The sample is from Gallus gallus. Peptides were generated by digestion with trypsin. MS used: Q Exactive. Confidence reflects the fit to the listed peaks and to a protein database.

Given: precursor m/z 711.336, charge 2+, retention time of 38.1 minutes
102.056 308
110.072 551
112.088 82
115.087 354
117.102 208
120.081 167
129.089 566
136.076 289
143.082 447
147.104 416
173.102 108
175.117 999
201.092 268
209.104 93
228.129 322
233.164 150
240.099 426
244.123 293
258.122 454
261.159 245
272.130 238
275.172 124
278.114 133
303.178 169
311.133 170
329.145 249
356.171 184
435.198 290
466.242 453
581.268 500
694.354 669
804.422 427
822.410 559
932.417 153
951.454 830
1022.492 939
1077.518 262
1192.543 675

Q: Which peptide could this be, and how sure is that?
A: {"AAEQAEQIDYQR": "99%"}

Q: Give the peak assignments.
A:
- 175.117: y(1) +R
- 303.178: y(2) +Q
- 466.242: y(3) +Y
- 581.268: y(4) +D
- 694.354: y(5) +I
- 822.410: y(6) +Q
- 951.454: y(7) +E
- 1022.492: y(8) +A
- 143.082: b(2) +AA
- 115.087: a(2)
- 311.133: internal AEQ-H2O
- 329.145: internal AEQ
- 102.056: Imm-E
- 112.088: Imm-R-NH3
- 136.076: Imm-Y

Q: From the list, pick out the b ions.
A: b2.

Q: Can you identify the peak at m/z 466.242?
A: It is y(3) at m/z 466.242: the last 3 residues (YQR), charge 1+.

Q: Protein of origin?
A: Apolipoprotein B (APOB, A0A8V0XV56), residues 4150 to 4161.